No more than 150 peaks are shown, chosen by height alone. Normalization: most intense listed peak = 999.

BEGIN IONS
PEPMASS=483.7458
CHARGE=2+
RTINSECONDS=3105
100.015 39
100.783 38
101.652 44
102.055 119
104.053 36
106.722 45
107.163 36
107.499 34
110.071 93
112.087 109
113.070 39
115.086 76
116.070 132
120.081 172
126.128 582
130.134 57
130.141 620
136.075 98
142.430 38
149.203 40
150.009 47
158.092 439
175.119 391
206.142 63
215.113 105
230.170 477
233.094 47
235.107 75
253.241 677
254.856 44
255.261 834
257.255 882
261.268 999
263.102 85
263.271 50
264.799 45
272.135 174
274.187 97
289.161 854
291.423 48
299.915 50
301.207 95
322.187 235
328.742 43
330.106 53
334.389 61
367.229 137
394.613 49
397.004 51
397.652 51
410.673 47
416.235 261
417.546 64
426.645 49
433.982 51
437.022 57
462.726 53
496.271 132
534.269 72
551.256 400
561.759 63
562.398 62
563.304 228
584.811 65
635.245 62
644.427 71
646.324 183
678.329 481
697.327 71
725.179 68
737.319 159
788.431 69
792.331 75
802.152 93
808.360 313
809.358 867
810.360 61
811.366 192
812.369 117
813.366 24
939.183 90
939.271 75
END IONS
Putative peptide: [TMT6plex]-ADFDGGR (75%)
Measured neutral mass: 965.477 Da
Marked peaks: R-17 immonium at 112.087, F immonium at 120.081, reporter ion at 126.128, reporter ion at 130.134, reporter ion at 130.141, y1-17 at 158.092, y1 at 175.119, y2-17 at 215.113, intact tag at 230.170, y3-17 at 272.135, y3 at 289.161, b1 at 301.207, b2 at 416.235, y5 at 551.256, b3 at 563.304, b4 at 678.329

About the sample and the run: Biological source: Mytilus galloprovincialis. Gill proteins extracted in urea/thiourea/CHAPS, pooled (4 gills), acetone-precipitated, reduced, alkylated, trypsin-digested, TMT6plex-labelled, high-pH reversed-phase fractionated (8 fractions); nanoLC-MS/MS on an LTQ Orbitrap Elite. Recorded for this sample: run type: fraction series; material: gills; mixed conditions: control, solvent control (acetone) and TDCPP 10 µg/L at 7 and 28 days; extract: high pH reversed-phase peptide fraction; fraction: fraction 1. The proteins had been digested by trypsin. The instrument in this experiment was LTQ Orbitrap Elite.